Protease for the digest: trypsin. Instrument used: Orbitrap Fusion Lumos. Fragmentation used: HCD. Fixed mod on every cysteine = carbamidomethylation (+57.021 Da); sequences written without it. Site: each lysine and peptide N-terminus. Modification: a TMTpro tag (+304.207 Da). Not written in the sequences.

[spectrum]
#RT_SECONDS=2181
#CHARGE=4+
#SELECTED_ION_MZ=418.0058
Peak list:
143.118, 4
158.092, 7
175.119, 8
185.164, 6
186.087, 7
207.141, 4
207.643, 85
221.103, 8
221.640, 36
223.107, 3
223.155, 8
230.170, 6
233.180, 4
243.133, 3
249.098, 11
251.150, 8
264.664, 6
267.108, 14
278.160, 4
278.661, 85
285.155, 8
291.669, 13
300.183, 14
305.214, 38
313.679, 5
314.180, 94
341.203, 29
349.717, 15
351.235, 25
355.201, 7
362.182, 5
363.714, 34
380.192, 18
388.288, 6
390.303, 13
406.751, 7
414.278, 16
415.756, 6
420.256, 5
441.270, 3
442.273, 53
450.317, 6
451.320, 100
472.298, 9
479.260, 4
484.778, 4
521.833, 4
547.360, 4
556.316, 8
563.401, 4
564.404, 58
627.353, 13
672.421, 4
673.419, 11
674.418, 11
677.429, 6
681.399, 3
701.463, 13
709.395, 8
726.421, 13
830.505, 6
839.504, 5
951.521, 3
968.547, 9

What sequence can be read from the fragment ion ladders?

For the precursor at m/z 418.0058 in charge state 4+, the neutral mass is 1667.994 Da.

y ladder from the C-terminus, baseline water + proton = 19.018:
y1 451.320: +432.302 = K(+304.21)
y2 564.404: +113.084 = L/I
y3 701.463: +137.059 = H
y4 830.505: +129.042 = E
Spacing between the final y ion and MH+: 838.50 = a gap, left open

b ladder from the N-terminus, baseline proton = 1.007:
b1 442.273: +441.266 = H with the terminal +304.21
b2 556.316: +114.043 = N
b3 627.353: +71.037 = A
b4 726.421: +99.068 = V
b5 839.504: +113.083 = L/I
b6 968.547: +129.043 = E
From the final b ion to the whole peptide (MH+ minus water): 682.44 = a gap, left open

Sequence matched: HNAVIEHLK (theoretical mass 1667.997 Da). The masses do not tell L from I, so that choice is not read from the ladders.

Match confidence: 99%
Interpreted peaks: y1 = 451.320, b3(2+) = 314.180, b2(2+) = 278.661, y2 = 564.404, b1 = 442.273, tag ion = 305.214, b1(2+) = 221.640, b4(2+) = 363.714, y3(2+) = 351.235, int. IEH = 380.192, a1 = 414.278, int. EH = 267.108, b4 = 726.421, b3 = 627.353, y3 = 701.463, int. EH-18 = 249.098, y5(2+) = 472.298, b6 = 968.547, b4-17 = 709.395, int. NAV = 285.155, int. HL = 251.150, int. HL-28 = 223.155, b2 = 556.316, b4-17(2+) = 355.201, int. NA-28 = 158.092, y4-18(2+) = 406.751, int. NA = 186.087, y4 = 830.505, y4(2+) = 415.756, b5 = 839.504, int. IEH-18 = 362.182, b5(2+) = 420.256, y6(2+) = 521.833, int. VIEH = 479.260, b6(2+) = 484.778, int. IE = 243.133, b6-17 = 951.521